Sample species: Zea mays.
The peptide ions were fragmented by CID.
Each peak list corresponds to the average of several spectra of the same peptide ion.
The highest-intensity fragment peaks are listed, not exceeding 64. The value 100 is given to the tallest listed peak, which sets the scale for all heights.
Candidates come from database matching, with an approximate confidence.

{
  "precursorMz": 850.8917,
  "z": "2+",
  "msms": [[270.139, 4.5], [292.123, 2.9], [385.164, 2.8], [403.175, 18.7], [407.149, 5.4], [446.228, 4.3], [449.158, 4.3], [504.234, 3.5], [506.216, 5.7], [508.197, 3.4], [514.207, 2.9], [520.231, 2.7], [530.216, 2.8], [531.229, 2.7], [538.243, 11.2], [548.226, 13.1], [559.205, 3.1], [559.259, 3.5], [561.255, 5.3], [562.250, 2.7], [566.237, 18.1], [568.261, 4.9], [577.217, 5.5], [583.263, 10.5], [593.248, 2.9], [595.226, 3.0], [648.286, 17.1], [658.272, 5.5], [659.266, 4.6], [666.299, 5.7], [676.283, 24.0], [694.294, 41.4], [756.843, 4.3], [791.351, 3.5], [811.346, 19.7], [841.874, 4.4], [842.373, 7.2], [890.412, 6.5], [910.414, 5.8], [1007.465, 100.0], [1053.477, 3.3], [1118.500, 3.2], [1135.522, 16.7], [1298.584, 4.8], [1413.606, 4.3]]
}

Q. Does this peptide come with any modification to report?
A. No, nothing to report.

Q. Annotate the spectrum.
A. 446.228 [y4]; 561.255 [y5]; 648.286 [y6]; 811.346 [y7]; 910.414 [y8]; 1007.465 [y9]; 504.234 [y9²⁺]; 1135.522 [y10]; 568.261 [y10²⁺]; 1298.584 [y11]; 1413.606 [y12]; 756.843 [y13²⁺]; 403.175 [b4]; 566.237 [b5]; 694.294 [b6]; 791.351 [b7]; 890.412 [b8]; 1053.477 [b9]; 1118.500 [y10-NH3]; 559.259 [y10-H2O²⁺]; 270.139 [b3-H2O]; 385.164 [b4-H2O]; 548.226 [b5-H2O]; 676.283 [b6-H2O]; 538.243 [a5]; 666.299 [a6]; 841.874 [p-H2O²⁺]; 842.373 [p-NH3²⁺]; 292.123 [YQ internal]; 407.149 [DYQ internal]; 506.216 [VDYQ internal]; 562.250 [PVYSD internal]

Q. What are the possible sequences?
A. TSVDYQPVYSDAEAR, near certain

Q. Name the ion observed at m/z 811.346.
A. That's y7 at m/z 811.346, in other words the last 7 residues (YSDAEAR), charge 1+.